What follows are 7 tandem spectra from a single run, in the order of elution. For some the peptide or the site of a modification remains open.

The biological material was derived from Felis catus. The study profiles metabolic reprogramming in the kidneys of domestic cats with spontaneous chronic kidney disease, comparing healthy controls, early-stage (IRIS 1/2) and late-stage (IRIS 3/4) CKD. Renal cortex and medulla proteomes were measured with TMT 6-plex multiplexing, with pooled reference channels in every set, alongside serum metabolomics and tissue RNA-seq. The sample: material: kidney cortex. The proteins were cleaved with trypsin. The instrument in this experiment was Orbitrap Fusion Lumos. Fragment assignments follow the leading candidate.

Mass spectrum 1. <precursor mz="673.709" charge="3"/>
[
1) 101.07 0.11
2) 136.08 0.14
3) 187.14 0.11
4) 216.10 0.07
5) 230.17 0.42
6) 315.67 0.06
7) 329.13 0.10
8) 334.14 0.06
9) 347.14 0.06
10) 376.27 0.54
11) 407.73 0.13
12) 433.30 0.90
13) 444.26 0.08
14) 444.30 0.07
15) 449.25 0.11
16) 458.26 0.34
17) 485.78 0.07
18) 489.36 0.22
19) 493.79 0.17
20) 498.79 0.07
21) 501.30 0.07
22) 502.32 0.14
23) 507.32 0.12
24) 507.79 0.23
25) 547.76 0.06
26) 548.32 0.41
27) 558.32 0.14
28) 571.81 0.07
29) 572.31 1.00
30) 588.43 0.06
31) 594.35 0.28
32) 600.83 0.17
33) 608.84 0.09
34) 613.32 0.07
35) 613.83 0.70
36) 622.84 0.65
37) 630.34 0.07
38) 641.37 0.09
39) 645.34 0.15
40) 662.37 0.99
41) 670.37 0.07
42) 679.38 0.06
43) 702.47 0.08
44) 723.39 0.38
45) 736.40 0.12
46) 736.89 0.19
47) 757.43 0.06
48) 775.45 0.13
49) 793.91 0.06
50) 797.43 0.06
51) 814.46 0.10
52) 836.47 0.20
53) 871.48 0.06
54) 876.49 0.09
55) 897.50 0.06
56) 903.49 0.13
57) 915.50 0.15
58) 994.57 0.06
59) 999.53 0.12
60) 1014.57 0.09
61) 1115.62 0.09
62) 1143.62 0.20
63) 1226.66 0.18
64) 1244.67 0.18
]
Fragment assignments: y1 376.27, y2 433.30, y3 548.32, y4 662.37, y5 775.45, y6 876.49, b2 501.30, b3 630.34, b3 2+ 315.67, b5 814.46, b5 2+ 407.73, b6 915.50, b6 2+ 458.26, b7 1014.57, b7 2+ 507.79, b8 1143.62, b8 2+ 572.31, b9 1244.67, b9 2+ 622.84, b10 2+ 679.38, b11 2+ 736.40, b12 2+ 793.91, y4-NH3 645.34, b5-NH3 797.43, b6-H2O 897.50, b6-H2O 2+ 449.25, b7-H2O 2+ 498.79, b9-H2O 1226.66, b9-H2O 2+ 613.83, b10-H2O 2+ 670.37, a8 1115.62, tag ion 230.17
Assignment: [+229.1629]-RDEIATVETINN[+0.9840]GK[+229.1629]
Match probability: 99%

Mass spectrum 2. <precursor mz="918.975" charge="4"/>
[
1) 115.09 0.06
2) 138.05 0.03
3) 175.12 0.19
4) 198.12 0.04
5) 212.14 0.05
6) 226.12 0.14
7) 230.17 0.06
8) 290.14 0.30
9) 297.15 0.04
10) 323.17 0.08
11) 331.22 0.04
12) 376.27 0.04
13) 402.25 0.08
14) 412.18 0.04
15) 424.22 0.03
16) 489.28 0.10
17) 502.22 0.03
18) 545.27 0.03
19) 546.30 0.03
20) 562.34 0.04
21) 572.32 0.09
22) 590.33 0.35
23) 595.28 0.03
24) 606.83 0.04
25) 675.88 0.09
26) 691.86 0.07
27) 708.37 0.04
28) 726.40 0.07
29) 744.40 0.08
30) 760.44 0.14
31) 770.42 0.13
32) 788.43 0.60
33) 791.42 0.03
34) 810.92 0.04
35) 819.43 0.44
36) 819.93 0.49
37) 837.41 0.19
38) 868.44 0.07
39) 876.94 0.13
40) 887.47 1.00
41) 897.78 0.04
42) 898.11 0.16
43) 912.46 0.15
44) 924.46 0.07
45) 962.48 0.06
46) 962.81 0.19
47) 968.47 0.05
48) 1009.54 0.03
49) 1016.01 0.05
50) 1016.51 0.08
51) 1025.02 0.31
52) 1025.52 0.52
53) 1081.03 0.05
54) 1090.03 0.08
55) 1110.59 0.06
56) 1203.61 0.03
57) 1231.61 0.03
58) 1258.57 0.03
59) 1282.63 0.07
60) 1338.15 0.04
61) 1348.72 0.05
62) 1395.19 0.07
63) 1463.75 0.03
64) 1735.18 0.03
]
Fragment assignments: y1 175.12, y2 290.14, y4 502.22, y12 2+ 675.88, y13 2+ 726.40, y15 2+ 819.43, y16 2+ 876.94, y17 2+ 912.46, y19 2+ 1025.02, y24 2+ 1231.61, y26 3+ 897.78, y28 3+ 962.48, b1 331.22, b2 402.25, b3 489.28, b4 590.33, b6 788.43, b9 1110.59, y9-NH3 1009.54, y15-NH3 2+ 810.92, y16-NH3 2+ 868.44, y19-H2O 2+ 1016.01, y19-NH3 2+ 1016.51, y20-NH3 2+ 1081.03, b4-H2O 572.32, b6-H2O 770.42, a4 562.34, a6 760.44, PQ-CO internal 198.12, PQ internal 226.12, PQA internal 297.15, PPQ internal 323.17, PQAN[+0.9840] internal 412.18, TPPQ internal 424.22, tag ion 230.17, y15 2+ isotope 819.93, y28 3+ isotope 962.81, y19 2+ isotope 1025.52
Assignment: [+229.1629]-TASTPTPPQTGGGLEPQAN[+0.9840]GETPQVAVVVRPDDR
Match probability: 98%

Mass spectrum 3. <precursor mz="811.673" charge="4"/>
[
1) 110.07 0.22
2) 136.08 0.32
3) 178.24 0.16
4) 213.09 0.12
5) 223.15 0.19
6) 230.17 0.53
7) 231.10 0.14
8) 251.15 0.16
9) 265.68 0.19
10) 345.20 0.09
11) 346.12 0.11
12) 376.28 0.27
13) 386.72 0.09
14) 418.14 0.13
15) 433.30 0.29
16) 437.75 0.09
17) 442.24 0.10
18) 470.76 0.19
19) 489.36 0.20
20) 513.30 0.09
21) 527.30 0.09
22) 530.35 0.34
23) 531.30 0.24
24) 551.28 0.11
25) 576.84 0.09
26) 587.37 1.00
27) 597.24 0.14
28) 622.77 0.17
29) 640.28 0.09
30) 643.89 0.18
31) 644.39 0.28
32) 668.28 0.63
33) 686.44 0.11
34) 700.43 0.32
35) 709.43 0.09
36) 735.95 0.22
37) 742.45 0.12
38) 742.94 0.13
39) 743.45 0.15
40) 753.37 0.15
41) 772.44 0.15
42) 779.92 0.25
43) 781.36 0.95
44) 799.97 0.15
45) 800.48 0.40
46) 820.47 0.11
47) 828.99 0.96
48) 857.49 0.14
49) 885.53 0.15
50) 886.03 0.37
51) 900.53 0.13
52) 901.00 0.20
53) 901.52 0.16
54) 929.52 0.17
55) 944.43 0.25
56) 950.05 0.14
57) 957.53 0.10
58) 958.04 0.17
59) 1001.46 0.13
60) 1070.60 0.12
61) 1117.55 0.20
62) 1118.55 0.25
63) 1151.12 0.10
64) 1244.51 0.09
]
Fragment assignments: y1 376.28, y2 433.30, y3 530.35, y3 2+ 265.68, y4 587.37, y5 686.44, y6 800.48, y7 929.52, y8 2+ 643.89, y9 2+ 700.43, y10 2+ 735.95, y12 2+ 828.99, y13 2+ 885.53, y14 2+ 950.05, b2 251.15, b5 597.24, b6 668.28, b7 781.36, b8 944.43, b9 1001.46, b11 2+ 622.77, y12-NH3 2+ 820.47, a2 223.15, a6 640.28, a7 753.37, ET-H2O internal 213.09, ET internal 231.10, DC[+57.0215]AA internal 418.14, Imm-H 110.07, Imm-Y 136.08, tag ion 230.17
Assignment: HIDC[+57.0215]AAIYGNETEIGEALK[+229.1629]ENVGPGK[+229.1629]
Match probability: 99%

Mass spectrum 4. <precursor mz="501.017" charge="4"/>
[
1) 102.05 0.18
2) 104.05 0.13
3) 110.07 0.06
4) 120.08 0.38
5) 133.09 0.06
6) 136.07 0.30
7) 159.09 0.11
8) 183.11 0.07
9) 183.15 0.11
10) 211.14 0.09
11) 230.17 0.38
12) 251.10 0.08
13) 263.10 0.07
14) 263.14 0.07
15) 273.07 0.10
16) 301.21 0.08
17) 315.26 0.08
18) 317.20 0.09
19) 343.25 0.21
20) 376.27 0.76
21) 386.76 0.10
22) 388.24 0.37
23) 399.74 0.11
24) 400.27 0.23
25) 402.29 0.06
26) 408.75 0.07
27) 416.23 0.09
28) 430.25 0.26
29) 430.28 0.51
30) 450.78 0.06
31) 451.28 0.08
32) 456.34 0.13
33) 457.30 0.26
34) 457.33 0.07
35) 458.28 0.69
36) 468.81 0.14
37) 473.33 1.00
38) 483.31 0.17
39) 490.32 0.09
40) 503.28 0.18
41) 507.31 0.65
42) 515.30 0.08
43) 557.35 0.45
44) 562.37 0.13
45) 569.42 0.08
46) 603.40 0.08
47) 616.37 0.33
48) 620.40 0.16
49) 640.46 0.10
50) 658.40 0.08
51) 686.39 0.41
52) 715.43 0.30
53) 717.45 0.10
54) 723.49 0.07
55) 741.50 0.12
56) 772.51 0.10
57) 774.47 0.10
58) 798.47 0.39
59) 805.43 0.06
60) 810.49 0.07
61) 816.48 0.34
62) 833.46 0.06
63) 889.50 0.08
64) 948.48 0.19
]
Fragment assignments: y1 376.27, y2 507.31, y3 620.40, y4 717.45, y5 774.47, y6 889.50, b1 343.25, b2 458.28, b3 557.35, b4 686.39, b5 833.46, b6 948.48, a1 315.26, a2 430.28, a4 658.40, PL-CO internal 183.15, PL internal 211.14, FD internal 263.10, Imm-E 102.05, Imm-M 104.05, Imm-F 120.08, Imm-Y 136.07, tag ion 230.17
Assignment: [+229.1629]-IDVEFDYDGPLMK[+229.1629] selected as M+1
Match probability: 99%

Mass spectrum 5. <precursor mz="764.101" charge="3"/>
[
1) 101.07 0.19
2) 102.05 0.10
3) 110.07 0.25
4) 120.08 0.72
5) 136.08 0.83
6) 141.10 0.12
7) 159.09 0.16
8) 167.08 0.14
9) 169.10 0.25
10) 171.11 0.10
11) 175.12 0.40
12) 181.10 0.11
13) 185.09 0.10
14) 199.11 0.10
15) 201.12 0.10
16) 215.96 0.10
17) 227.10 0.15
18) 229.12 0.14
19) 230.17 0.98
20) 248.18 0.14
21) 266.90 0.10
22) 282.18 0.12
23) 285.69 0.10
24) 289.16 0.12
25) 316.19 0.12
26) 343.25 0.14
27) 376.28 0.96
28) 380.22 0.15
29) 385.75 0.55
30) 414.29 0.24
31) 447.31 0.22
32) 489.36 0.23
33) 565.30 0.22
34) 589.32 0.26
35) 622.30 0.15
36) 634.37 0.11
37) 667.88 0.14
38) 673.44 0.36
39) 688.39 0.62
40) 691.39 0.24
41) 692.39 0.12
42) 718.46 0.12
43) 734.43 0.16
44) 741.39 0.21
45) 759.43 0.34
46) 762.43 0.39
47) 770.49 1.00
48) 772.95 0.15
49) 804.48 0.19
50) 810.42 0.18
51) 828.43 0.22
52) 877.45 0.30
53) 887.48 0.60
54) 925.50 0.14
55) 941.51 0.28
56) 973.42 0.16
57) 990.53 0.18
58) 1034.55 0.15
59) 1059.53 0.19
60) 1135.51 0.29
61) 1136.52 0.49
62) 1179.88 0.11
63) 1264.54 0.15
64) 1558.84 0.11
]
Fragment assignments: y1 376.28, y2 489.36, y4 673.44, y5 770.49, y5 2+ 385.75, b3 589.32, b4 688.39, b5 759.43, b6 887.48, b7 1034.55, Imm-Q 101.07, Imm-F 120.08, tag ion 230.17
Assignment: [+229.1629]-DLMVAQFSTPSLPPSLK[+229.1629] selected as M+1
Match probability: 99%

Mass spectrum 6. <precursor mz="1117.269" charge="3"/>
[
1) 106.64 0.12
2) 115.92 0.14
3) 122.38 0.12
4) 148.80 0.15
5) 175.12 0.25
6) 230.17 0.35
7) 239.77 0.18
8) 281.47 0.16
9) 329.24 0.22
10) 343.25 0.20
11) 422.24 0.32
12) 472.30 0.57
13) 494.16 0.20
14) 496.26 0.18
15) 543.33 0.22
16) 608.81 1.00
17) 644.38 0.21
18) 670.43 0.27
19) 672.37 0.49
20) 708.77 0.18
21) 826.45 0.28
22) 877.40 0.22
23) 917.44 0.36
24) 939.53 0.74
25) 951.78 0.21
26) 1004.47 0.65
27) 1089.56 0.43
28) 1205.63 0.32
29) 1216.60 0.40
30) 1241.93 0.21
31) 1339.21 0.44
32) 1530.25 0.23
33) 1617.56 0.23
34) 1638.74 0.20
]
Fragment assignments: y1 175.12, y11 1216.60, y11 2+ 608.81, b1 343.25, b2 472.30, b3 543.33, b4 672.37, b6 826.45, b7 939.53, a4 644.38, PPVQ internal 422.24, tag ion 230.17
Assignment: [+229.1629]-LEAEPGLPPVQPVFITVDPERDTVAAMAR selected as M+2
Match probability: 85%

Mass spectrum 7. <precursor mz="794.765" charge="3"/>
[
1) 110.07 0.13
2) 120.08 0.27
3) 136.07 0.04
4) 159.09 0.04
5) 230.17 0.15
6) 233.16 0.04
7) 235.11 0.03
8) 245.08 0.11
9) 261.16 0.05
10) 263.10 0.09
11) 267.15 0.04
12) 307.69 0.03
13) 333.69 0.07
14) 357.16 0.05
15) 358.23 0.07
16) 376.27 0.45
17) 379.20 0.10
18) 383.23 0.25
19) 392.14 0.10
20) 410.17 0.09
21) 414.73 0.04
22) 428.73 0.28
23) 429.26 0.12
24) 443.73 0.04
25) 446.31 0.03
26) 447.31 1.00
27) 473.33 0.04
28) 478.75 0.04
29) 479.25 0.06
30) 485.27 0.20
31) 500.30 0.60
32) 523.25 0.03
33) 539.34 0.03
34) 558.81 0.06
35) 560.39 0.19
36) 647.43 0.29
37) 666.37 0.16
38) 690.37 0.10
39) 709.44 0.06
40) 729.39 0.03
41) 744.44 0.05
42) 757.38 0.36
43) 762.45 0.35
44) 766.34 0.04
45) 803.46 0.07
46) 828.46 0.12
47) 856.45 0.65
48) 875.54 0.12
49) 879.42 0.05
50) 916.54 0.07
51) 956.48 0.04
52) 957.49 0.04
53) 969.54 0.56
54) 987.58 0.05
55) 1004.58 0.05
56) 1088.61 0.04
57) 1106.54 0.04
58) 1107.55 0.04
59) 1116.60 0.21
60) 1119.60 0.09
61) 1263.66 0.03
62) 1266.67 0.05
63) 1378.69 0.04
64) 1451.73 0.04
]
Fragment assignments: y1 376.27, y2 539.34, y4 709.44, b4 766.34, b5 879.42, Imm-F 120.08, Imm-Y 136.07, tag ion 230.17
Assignment: [+229.1629]-NFC[+57.0215]DILN[+0.9840]PLDQLGIYK[+229.1629]
Match probability: 25%